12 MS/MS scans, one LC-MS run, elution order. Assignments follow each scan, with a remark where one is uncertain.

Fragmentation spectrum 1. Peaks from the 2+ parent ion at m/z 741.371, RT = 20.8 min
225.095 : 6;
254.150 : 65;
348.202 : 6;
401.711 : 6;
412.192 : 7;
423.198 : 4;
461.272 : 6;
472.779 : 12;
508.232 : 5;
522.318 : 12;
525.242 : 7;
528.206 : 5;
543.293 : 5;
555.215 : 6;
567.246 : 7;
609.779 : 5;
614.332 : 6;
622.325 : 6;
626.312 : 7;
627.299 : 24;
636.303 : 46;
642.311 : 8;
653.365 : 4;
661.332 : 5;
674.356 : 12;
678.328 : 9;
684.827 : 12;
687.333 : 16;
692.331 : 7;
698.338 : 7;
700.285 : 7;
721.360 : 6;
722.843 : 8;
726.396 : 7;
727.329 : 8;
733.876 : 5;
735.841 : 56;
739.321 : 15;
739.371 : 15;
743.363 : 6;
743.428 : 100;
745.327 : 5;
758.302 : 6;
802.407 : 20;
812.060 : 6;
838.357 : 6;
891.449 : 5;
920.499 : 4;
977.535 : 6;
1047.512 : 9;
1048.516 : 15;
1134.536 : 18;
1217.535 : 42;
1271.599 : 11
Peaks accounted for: 348.202 (b_3) | 401.711 (y_7++) | 627.299 (y_12-H2O++) | 636.303 (y_12++) | 684.827 (y_13++) | 687.333 (y_6-H2O) | 802.407 (y_7) | 891.449 (b_9) | 1047.512 (y_10) | 1134.536 (y_11) | 1271.599 (y_12)
Proposed peptide: IPHSSSAPNLSDTR (0.90)

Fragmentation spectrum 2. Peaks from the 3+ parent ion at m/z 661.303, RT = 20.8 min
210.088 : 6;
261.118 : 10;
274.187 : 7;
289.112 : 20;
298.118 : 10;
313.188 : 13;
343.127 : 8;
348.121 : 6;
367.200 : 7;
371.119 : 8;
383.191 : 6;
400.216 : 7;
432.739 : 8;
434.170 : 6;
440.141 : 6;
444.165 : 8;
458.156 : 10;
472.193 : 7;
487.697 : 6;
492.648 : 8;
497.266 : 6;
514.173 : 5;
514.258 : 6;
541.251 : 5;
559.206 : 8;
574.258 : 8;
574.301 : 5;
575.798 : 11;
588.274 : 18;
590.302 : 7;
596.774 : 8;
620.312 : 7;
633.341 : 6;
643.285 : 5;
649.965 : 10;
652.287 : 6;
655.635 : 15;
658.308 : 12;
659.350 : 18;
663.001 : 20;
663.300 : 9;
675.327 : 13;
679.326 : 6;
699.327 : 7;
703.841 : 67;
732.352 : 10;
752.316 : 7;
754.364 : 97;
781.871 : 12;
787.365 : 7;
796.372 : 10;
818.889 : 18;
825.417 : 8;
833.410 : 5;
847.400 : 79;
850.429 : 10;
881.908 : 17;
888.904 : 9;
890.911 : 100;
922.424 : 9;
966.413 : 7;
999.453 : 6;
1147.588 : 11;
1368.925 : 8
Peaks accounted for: 261.118 (a_3) | 274.187 (y_2) | 289.112 (b_3) | 458.156 (b_5-NH3) | 514.258 (y_4-H2O) | 559.206 (b_6-NH3) | 574.301 (y_10++) | 655.635 (prec-NH3+++) | 675.327 (y_12++) | 703.841 (y_13++) | 754.364 (y_14++) | 818.889 (y_15++) | 847.400 (y_16++) | 881.908 (y_17-H2O++) | 890.911 (y_17++) | 1147.588 (y_10)
Proposed peptide: SNSGETGSDTTLKDGEEVR (0.90)

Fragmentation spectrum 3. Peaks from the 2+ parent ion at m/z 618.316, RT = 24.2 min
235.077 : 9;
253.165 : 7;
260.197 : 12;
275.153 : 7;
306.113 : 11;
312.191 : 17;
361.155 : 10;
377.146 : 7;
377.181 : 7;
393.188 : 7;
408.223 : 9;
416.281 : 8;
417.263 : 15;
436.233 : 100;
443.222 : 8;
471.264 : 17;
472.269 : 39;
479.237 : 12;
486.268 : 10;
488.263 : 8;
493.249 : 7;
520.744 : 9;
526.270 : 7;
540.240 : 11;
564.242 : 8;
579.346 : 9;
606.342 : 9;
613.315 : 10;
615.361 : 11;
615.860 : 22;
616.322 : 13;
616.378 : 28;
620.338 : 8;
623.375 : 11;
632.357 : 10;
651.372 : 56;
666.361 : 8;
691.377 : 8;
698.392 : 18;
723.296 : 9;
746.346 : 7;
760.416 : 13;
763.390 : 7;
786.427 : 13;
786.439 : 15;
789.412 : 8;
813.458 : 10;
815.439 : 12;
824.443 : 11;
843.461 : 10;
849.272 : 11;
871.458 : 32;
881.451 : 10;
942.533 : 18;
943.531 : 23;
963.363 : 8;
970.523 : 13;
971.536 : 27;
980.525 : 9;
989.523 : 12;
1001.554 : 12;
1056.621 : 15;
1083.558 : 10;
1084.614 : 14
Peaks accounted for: 235.077 (b_2) | 306.113 (b_3) | 377.146 (b_4) | 632.357 (y_6) | 760.416 (y_7) | 1001.554 (y_10)
Proposed peptide: SM(+15.99)AAVQATELAK (0.90)

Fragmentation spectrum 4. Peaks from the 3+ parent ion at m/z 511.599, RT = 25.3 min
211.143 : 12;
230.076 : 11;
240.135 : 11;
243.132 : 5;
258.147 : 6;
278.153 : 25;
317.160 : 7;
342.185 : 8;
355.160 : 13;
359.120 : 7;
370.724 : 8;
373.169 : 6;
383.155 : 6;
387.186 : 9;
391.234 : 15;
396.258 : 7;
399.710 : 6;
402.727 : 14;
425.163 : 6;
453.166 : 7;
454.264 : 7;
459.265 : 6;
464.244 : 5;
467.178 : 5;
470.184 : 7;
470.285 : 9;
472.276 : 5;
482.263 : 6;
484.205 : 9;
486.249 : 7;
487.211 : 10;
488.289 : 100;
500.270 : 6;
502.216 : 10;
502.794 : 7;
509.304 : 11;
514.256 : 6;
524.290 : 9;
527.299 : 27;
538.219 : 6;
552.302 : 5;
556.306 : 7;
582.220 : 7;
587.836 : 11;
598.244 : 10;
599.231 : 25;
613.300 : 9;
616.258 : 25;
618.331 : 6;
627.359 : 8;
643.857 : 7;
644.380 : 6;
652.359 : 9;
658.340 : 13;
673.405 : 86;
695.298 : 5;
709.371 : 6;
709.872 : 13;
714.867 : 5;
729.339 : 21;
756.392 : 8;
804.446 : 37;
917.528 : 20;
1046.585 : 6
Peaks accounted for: 211.143 (internal PL) | 230.076 (b_2) | 240.135 (internal EK-H2O) | 243.132 (internal EL) | 258.147 (internal EK) | 278.153 (y_2) | 342.185 (internal PLM) | 355.160 (internal DEK-H2O) | 359.120 (b_3) | 373.169 (internal DEK) | 387.186 (internal EKE) | 391.234 (y_3) | 396.258 (internal GKPL) | 402.727 (y_7++) | 459.265 (y_8++) | 470.184 (b_4-NH3) | 487.211 (b_4) | 488.289 (y_4) | 500.270 (internal EKEL) | 502.216 (internal DEKE) | 587.836 (y_10++) | 598.244 (b_5-H2O) | 599.231 (b_5-NH3) | 616.258 (b_5) | 652.359 (y_11++) | 673.405 (y_6) | 709.872 (y_12++) | 729.339 (b_6) | 804.446 (y_7) | 917.528 (y_8) | 1046.585 (y_9)
Proposed peptide: NDEKELMGKPLMK (0.99)

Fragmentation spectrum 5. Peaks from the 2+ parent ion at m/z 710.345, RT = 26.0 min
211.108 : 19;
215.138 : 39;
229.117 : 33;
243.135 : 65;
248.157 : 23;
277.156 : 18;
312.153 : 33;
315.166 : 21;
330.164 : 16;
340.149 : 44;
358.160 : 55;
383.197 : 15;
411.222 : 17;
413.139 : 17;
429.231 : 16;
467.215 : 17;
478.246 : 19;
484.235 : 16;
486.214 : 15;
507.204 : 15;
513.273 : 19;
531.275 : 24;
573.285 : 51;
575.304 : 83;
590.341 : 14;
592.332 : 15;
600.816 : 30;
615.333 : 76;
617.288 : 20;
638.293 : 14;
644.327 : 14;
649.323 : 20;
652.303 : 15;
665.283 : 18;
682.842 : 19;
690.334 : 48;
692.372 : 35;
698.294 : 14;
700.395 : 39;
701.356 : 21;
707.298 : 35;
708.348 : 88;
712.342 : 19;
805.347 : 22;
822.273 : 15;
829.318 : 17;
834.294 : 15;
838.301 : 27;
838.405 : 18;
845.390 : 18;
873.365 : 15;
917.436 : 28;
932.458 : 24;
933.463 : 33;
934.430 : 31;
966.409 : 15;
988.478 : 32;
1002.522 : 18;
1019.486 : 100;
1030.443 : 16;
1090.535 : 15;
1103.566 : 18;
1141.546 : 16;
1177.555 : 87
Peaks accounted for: 215.138 (a_2) | 243.135 (b_2) | 312.153 (b_3-H2O) | 330.164 (b_3) | 383.197 (b_4-H2O) | 615.333 (y_5) | 805.347 (b_8) | 932.458 (y_8) | 1019.486 (y_9) | 1090.535 (y_10) | 1177.555 (y_11)
Proposed peptide: LESASSTEPEELK (0.90)

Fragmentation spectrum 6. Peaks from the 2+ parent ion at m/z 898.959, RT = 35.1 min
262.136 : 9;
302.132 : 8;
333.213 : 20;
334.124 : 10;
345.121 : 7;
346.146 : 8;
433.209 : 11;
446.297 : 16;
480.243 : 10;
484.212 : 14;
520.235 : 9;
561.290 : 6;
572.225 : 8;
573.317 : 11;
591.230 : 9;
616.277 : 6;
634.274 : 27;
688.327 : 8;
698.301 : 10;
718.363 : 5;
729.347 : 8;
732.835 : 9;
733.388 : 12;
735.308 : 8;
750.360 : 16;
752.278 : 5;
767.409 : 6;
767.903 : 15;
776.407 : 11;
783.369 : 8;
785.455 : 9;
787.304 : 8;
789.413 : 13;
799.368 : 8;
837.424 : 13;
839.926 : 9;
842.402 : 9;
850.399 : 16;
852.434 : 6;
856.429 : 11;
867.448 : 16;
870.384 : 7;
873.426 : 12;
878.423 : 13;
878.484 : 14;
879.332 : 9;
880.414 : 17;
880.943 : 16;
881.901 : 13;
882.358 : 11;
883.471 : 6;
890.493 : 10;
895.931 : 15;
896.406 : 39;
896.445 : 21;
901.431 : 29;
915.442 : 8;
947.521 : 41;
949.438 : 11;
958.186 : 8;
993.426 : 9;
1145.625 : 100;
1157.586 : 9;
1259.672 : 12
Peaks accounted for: 333.213 (y_3) | 346.146 (internal TPM(+15.99)) | 433.209 (b_4-H2O) | 446.297 (y_4) | 520.235 (b_5-H2O) | 573.317 (y_11++) | 767.903 (y_15++) | 850.399 (b_8) | 947.521 (y_9) | 1145.625 (y_11) | 1259.672 (y_12)
Proposed peptide: YVSTSNPTPM(+15.99)ASVLVSK (0.90)

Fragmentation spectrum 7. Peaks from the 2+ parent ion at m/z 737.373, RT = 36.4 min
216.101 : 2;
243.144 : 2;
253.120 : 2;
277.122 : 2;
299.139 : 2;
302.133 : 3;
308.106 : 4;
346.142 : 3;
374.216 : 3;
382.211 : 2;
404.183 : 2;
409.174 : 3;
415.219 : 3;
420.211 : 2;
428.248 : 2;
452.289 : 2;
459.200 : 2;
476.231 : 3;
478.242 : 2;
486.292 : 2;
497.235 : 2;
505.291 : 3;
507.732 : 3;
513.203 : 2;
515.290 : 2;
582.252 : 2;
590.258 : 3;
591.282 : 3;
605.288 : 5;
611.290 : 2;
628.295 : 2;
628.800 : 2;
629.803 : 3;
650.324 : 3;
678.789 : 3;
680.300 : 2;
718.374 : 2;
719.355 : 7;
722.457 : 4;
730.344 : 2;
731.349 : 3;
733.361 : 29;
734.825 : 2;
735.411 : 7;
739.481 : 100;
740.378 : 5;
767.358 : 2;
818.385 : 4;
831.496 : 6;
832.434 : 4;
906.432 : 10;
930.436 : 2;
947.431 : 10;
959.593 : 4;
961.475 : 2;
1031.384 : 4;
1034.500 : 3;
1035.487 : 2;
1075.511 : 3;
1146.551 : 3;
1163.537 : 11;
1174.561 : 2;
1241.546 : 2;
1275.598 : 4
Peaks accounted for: 459.200 (y_4-NH3) | 476.231 (y_4) | 629.803 (y_11-NH3++) | 818.385 (y_7) | 947.431 (y_8) | 1174.561 (y_10) | 1275.598 (y_11)
Proposed peptide: VVTNLENLDAEEK (0.90)

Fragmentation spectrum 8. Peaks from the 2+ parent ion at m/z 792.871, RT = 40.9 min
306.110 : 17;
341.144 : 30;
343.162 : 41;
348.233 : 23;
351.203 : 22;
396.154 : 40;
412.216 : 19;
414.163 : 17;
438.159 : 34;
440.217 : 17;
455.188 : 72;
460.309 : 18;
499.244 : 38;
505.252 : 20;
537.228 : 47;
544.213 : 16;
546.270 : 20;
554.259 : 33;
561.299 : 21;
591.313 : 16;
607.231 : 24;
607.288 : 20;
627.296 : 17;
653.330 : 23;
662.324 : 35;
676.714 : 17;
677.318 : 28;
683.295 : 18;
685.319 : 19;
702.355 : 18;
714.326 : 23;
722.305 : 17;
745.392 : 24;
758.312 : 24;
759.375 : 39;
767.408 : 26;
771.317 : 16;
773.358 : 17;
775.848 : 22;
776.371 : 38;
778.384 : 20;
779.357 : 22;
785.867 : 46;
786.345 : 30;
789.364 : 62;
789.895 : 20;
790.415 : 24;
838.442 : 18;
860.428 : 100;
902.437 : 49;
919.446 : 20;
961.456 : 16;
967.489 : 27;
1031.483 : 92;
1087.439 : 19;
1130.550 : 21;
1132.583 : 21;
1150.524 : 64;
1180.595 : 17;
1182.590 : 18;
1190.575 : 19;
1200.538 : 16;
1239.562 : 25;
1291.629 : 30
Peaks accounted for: 341.144 (b_3) | 343.162 (internal ENV) | 438.159 (b_4-NH3) | 455.188 (b_4) | 537.228 (b_5-NH3) | 554.259 (b_5) | 683.295 (b_6) | 778.384 (b_7-H2O) | 779.357 (b_7-NH3) | 789.364 (y_6) | 838.442 (y_7-CH4SO) | 902.437 (y_7) | 967.489 (y_8-CH4SO) | 1031.483 (y_8) | 1130.550 (y_9) | 1180.595 (y_10-CH4SO)
Proposed peptide: NPENVELYQFM(+15.99)GK (0.90)

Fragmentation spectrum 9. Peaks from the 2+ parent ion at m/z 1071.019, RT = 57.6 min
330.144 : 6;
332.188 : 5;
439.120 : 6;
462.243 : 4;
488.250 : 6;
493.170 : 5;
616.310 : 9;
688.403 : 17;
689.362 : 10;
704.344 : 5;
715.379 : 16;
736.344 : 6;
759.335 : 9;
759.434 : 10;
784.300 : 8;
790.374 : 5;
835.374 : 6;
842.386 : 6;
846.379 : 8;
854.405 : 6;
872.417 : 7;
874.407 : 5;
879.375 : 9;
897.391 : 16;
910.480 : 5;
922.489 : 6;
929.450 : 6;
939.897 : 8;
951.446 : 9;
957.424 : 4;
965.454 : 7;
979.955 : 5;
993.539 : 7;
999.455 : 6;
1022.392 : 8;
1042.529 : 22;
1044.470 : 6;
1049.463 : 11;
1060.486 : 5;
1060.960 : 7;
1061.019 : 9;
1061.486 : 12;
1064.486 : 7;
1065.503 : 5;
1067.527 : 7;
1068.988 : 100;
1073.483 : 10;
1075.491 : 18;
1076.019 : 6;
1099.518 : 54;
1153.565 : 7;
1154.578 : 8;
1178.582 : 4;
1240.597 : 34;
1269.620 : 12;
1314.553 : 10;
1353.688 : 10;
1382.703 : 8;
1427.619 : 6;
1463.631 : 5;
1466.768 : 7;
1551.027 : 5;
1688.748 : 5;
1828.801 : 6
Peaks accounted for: 759.335 (b_7) | 854.405 (b_8-H2O) | 872.417 (b_8) | 929.450 (b_9) | 1042.529 (b_10) | 1099.518 (y_9) | 1269.620 (y_11) | 1382.703 (y_12)
Proposed peptide: TPVSDC(+57.02)VIGIPSYFTNSQR (0.60) or something else (0.40)

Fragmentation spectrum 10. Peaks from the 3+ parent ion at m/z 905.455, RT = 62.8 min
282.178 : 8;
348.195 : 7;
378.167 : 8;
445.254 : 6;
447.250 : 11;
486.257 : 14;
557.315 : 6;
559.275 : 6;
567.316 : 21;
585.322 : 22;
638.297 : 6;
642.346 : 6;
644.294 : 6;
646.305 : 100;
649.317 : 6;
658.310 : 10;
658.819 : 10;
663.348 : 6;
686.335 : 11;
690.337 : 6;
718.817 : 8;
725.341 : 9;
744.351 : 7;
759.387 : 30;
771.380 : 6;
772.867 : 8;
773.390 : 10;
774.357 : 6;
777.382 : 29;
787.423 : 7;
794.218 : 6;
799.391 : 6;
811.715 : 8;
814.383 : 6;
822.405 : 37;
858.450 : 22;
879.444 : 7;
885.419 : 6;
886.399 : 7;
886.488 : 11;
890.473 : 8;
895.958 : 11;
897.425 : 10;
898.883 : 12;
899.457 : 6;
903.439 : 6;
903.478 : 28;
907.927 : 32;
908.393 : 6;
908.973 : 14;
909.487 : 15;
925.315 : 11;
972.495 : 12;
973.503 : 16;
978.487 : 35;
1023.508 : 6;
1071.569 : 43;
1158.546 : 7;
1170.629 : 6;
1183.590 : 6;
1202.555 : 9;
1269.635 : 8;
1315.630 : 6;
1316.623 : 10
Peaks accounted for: 282.178 (b_3-H2O) | 486.257 (b_5) | 567.316 (b_6-H2O) | 585.322 (b_6) | 642.346 (b_7) | 646.305 (y_6) | 759.387 (y_7) | 773.390 (b_8) | 858.450 (y_8) | 899.457 (prec-H2O+++) | 972.495 (y_9) | 1071.569 (y_10) | 1170.629 (y_11) | 1202.555 (b_12) | 1315.630 (b_13)
Proposed peptide: VTVGEVGMANEDITQVVNVIPSDAEK (0.90)

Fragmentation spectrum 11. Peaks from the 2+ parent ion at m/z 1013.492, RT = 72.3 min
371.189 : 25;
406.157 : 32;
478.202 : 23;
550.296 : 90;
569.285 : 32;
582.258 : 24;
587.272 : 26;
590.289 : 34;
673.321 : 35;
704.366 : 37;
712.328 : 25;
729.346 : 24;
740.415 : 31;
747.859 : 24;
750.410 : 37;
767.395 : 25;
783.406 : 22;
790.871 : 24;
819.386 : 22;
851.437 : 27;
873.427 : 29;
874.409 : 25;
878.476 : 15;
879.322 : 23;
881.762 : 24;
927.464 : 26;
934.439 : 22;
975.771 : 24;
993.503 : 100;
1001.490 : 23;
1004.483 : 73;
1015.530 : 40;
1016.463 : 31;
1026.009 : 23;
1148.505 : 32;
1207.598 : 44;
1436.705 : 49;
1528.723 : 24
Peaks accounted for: 550.296 (y_4) | 590.289 (b_5) | 673.321 (b_6-H2O) | 750.410 (y_6) | 819.386 (b_7) | 878.476 (y_7) | 993.503 (y_8) | 1004.483 (prec-H2O++) | 1016.463 (b_9-NH3) | 1148.505 (b_10) | 1207.598 (y_10) | 1436.705 (y_12)
Proposed peptide: AFEELTQDVDQSIDLFR (0.90)

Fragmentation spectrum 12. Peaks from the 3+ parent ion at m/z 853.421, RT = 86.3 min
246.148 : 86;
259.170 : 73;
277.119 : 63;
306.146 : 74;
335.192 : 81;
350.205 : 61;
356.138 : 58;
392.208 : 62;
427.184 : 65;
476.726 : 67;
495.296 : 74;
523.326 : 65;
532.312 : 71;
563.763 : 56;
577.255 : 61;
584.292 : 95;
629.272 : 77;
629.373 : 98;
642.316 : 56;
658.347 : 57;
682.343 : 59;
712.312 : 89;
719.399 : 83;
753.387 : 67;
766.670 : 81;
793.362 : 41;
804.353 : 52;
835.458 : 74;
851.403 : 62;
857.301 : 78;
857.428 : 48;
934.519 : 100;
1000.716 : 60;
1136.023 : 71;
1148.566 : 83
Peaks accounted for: 577.255 (b_5) | 629.373 (y_5) | 753.387 (y_13++) | 934.519 (y_8) | 1148.566 (b_10-H2O)
Proposed peptide: QVSDFDLFTLDDIDSAFQNVIR (0.60) or something else (0.40)

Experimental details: Taxonomy: Arabidopsis thaliana. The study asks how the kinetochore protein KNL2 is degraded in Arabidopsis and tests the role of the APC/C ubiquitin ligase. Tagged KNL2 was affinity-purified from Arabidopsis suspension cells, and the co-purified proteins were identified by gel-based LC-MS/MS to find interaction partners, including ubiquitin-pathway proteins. Sample details: extract: IgG bead affinity purification, in-gel tryptic digest. The digesting enzyme was trypsin. For these measurements the instrument was maXis.